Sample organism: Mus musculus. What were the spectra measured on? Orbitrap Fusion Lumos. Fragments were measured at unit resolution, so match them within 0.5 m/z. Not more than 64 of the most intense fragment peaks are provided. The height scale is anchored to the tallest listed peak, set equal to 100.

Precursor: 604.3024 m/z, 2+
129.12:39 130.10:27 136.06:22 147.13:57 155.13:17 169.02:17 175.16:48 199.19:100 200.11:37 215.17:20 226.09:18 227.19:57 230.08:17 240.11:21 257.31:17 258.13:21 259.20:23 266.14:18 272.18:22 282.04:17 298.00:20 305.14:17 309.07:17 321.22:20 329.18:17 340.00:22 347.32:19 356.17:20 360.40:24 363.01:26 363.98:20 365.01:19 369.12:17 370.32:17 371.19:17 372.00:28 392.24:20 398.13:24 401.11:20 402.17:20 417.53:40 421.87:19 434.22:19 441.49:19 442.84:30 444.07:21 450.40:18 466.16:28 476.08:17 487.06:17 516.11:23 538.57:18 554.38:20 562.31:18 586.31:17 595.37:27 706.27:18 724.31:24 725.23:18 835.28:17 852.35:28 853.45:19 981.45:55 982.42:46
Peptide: no reliable match